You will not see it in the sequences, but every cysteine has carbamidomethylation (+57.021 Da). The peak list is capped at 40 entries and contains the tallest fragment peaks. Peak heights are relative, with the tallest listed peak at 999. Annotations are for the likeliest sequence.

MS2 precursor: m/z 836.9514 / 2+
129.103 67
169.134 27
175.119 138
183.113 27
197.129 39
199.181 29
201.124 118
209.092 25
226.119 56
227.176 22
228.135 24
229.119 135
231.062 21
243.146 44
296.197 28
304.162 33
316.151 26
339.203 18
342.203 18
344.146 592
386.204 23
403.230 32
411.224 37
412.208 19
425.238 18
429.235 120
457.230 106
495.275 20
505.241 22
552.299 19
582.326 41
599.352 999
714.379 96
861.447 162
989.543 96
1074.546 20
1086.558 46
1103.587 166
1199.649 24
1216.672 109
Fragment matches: [(169.134, "int. PV-CO"), (175.119, "y1"), (197.129, "int. PV"), (199.181, "int. IL-CO"), (201.124, "a2"), (227.176, "int. IL"), (228.135, "int. LN"), (229.119, "b2"), (231.062, "int. DD"), (243.146, "int. NK"), (296.197, "int. PVV"), (304.162, "y2"), (316.151, "a3"), (342.203, "int. DIL"), (344.146, "b3"), (386.204, "y3-NH3"), (403.230, "y3"), (411.224, "int. DPVV"), (425.238, "int. PVVE"), (429.235, "a4"), (457.230, "b4"), (495.275, "y8++"), (505.241, "int. NKFD"), (552.299, "y9++"), (582.326, "y5-NH3"), (599.352, "y5"), (714.379, "y6"), (861.447, "y7"), (989.543, "y8"), (1074.546, "b9"), (1086.558, "y9-NH3"), (1103.587, "y9"), (1199.649, "y10-NH3"), (1216.672, "y10")]
Peptide matches:
1) IDDILNKFDPVVER	99%
Mods: none | Molecular formula: C75H121N19O24 | Calculated mass: 1671.8832 Da | Error: +3.0 ppm | Intensity explained: 94% | Observed mass: 1671.888 Da | Stretches of unproven order: I1-D2, P10-V11

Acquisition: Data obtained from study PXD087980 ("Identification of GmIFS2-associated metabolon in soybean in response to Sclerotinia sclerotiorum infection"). Sample from Glycine max. The study looks for proteins that associate with soybean isoflavone synthase 2 (GmIFS2) in stems infected with Sclerotinia sclerotiorum, to characterise the isoflavonoid metabolon linked to glyceollin biosynthesis. GmIFS2-YFP transgenic plants were pulled down with anti-GFP beads and compared with wild-type extracts spiked with recombinant YFP, with three biological replicates per group. Sample details: strain: Williams 82; material: stem; genotype: GmIFS2-YFP transgenic; treatment: Sclerotinia sclerotiorum infection; extract: anti-GFP co-immunoprecipitation. The protein sample was treated with trypsin for digestion. Acquisition was done on Q Exactive.